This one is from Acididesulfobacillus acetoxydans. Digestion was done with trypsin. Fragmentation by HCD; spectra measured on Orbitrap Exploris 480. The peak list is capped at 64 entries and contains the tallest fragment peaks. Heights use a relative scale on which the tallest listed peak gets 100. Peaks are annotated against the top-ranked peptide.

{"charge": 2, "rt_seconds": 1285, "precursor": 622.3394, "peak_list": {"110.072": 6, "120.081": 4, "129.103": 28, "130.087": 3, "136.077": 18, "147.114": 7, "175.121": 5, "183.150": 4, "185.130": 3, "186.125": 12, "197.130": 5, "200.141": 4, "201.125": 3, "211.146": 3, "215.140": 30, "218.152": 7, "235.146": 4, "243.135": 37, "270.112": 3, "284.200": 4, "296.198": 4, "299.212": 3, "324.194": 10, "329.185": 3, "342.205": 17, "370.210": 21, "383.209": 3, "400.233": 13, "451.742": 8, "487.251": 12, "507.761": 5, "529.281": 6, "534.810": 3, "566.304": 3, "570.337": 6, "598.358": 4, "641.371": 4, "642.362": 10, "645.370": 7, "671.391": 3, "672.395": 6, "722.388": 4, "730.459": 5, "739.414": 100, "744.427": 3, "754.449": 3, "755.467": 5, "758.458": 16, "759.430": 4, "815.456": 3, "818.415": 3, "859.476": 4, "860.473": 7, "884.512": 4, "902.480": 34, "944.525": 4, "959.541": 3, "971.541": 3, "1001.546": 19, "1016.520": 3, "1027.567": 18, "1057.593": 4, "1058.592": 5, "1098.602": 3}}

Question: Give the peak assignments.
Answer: y1 (175.12); y3 (400.23); y4 (529.28); y5 (642.36); y6 (739.41); y6²⁺ (370.21); y7 (902.48); y7²⁺ (451.74); y8 (1001.55); b2 (243.14); b3 (342.21); y3-NH3 (383.21); y6-NH3 (722.39); b3-H2O (324.19); b4-H2O (487.25); a2 (215.14); internal-PI-CO (183.15); internal-PI (211.15); imm Y (136.08)

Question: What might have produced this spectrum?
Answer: EIVYPIEPQR
Certainty: confident
Could also be: none found

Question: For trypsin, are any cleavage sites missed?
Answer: It has none.

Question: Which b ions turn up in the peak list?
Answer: b2 and b3.

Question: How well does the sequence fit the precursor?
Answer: The theoretical m/z is 622.3377, which gives an error of +2.7 ppm.